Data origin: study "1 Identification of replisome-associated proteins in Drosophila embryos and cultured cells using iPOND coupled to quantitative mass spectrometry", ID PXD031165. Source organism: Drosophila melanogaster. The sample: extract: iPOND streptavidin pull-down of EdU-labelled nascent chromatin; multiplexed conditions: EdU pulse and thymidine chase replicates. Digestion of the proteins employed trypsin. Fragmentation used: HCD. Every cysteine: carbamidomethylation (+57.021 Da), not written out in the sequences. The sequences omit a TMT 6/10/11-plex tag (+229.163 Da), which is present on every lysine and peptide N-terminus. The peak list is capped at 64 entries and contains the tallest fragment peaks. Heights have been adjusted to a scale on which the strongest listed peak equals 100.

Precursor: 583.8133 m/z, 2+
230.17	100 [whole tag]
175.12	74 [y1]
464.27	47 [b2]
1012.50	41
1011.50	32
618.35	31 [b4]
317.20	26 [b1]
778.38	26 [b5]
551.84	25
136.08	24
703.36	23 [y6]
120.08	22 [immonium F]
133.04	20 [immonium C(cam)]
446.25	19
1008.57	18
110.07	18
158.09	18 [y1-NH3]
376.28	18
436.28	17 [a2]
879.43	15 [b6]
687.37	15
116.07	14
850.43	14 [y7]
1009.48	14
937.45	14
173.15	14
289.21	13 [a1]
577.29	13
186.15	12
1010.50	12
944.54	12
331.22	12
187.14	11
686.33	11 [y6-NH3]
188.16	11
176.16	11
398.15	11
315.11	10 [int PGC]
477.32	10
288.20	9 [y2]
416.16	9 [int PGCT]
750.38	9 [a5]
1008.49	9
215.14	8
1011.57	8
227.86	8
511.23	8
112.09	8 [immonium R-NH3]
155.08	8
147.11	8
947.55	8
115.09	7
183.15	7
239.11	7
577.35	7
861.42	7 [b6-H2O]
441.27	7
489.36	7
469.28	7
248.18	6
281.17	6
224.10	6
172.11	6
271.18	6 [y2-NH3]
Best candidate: SFPGCTIR
Chance of being right: 99%
Modified residues: only the fixed ones
Molecular formula: C48[13C]4H84N13[15N]O14S
Calculated mass: 1165.6117 Da
Precursor error: +0.3 ppm
Cleavages seen: 6 of 7
Stretches of unproven order: P3-G4